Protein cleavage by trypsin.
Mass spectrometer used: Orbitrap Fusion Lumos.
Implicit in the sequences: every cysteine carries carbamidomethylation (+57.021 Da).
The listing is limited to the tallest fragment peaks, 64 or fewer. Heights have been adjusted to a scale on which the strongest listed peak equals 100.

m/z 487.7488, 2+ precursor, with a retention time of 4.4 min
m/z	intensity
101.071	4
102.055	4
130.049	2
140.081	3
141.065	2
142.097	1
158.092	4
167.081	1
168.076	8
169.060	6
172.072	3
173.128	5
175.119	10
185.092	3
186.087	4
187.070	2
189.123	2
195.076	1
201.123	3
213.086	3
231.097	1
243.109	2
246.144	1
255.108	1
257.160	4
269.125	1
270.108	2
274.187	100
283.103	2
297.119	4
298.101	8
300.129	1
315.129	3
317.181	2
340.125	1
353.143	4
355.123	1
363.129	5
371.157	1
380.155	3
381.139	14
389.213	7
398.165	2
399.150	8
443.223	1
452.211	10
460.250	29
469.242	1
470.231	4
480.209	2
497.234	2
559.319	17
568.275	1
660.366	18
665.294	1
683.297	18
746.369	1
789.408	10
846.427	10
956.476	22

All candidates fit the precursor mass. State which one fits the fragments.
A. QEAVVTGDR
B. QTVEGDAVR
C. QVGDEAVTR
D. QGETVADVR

Candidate D. Series b and y, matched ions: 2 for A, 4 for B, 2 for C and 10 for D.

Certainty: 99%
Annotated peaks: y2 (274.187), y4 (460.250), y6 (660.366), b7-18 (683.297), y5 (559.319), y8 (846.427), y7 (789.408), y1 (175.119), b4-17 (399.150), b2-18 (168.076), b3-17 (298.101), y3 (389.213), b2-17 (169.060), internal TV-28 (173.128), b3-18 (297.119), a2 (158.092), imm(E) (102.055), b2 (186.087), y2-17 (257.160), a1 (101.071), b3 (315.129), internal TV (201.123), internal ET-18 (213.086), b4-18 (398.165), b5-18 (497.234), internal GE (187.070), b6-18 (568.275), internal ET (231.097), y4-17 (443.223)